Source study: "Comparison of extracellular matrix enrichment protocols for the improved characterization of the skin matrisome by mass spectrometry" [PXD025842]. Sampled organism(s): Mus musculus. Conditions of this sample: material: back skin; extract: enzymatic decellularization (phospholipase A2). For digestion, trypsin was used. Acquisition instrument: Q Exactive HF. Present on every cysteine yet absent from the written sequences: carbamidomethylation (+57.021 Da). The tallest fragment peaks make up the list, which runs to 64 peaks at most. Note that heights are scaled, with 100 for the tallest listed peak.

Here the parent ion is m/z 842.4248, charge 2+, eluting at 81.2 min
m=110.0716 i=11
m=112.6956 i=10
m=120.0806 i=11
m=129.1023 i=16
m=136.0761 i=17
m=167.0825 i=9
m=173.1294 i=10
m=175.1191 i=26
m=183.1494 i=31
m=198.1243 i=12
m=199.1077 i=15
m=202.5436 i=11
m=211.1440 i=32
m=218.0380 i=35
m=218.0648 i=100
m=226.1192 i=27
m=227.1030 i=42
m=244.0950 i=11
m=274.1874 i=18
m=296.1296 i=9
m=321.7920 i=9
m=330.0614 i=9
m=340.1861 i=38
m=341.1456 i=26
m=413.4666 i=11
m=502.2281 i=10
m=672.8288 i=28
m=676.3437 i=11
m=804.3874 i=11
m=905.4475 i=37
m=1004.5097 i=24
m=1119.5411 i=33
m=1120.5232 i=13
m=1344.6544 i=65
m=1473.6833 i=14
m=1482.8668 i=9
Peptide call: LPEPQDVTQCLEVR
Estimated probability: 99%
Modifications: only the fixed ones
Calculated mass: 1682.8298 Da
Backbone bonds with an ion: 8 of 13
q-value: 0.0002
Protein match: 5,6-dihydroxyindole-2-carboxylic acid oxidase (Tyrp1, P07147)
Species: Mus musculus
Measured neutral mass: 1682.835 Da
Order not shown by the fragments: L1-P2, P4-Q5, T8-Q9, C10-E12
Fragment assignments: y1 (175.12), a2 (183.15), int(PQ-CO) (198.12), int(PE-CO) (199.11), b2 (211.14), int(PQ) (226.12), int(PE) (227.10), y2 (274.19), b3 (340.19), int(PQD) (341.15), int(CLEV) (502.23), y11++ (672.83), y5 (676.34), y7 (905.45), y8 (1004.51), y9 (1119.54), y11 (1344.65), y12 (1473.68)